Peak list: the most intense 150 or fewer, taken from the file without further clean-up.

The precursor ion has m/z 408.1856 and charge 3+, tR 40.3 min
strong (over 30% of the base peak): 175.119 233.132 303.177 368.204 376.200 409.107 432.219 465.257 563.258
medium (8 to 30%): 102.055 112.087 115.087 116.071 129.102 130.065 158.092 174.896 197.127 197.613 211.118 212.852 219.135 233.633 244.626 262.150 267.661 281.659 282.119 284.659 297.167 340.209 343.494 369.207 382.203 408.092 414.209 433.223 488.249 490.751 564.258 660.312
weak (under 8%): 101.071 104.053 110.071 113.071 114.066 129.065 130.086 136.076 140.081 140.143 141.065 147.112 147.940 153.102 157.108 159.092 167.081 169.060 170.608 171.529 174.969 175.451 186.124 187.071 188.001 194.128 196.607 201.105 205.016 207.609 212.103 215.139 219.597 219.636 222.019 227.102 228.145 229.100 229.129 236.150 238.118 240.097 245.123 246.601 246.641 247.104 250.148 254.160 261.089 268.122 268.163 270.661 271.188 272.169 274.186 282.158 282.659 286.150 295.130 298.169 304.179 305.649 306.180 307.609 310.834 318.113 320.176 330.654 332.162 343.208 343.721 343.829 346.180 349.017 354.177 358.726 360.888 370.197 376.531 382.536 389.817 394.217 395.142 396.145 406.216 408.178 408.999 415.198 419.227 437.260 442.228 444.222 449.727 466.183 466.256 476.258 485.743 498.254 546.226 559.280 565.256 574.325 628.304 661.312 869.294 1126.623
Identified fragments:
175.119	y1 +R
303.177	y3 +GA
432.219	y4 +E
563.258	y5 +M
660.312	y6 +P
228.145	b2 +AR
395.142	b3 +S[Phospho]
466.183	b4 +A
282.119	b5(2+) +P
157.108	y1-H2O
158.092	y1-NH3
229.129	y2-NH3
286.150	y3-NH3
414.209	y4-H2O
207.609	y4-H2O(2+)
211.118	b2-NH3
297.167	b3-H3PO4
368.204	b4-H3PO4
465.257	b5-H3PO4
233.132	b5-H3PO4(2+)
281.659	b6-H3PO4(2+)
101.071	GA-CO internal
129.065	GA internal
169.060	EG-H2O internal
187.071	EG internal
201.105	PM-CO internal
229.100	PM internal
261.089	ME internal
318.113	MEG internal
102.055	Imm-E
104.053	Imm-M
112.087	Imm-R-NH3
233.633	b5-H3PO4(2+) iso1
282.158	b6-H3PO4(2+) iso1
282.659	b6-H3PO4(2+) iso2
298.169	b3-H3PO4 iso1
304.179	y3 iso1
369.207	b4-H3PO4 iso1
433.223	y4 iso1
466.256	b5-H3PO4 iso1
564.258	y5 iso1
565.256	y5 iso2
661.312	y6 iso1
Likeliest peptide: ARS[Phospho]APPMEGAR
Posterior probability: 99%
Modified residues: phosphorylation on S3
Precursor mass error: +2.0 ppm
Matched intensity: 53%
Backbone bonds with an ion: 8 of 10
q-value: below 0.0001
Protein: Prostate tumor-overexpressed gene 1 protein (PTOV1, Q86YD1)
Residues: 51-61
Species: Homo sapiens
Order taken from the database: A1-R2, G9-A10

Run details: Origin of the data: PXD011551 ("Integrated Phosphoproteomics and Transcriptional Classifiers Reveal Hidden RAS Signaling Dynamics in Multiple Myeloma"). The sample was obtained from Homo sapiens. The sample: health: multiple myeloma; strain: AMO-1; extract: phosphopeptide enrichment (Fe3+-IMAC). The protein sample was treated with trypsin for digestion. Note that the data were acquired on Q Exactive Plus with HCD fragmentation.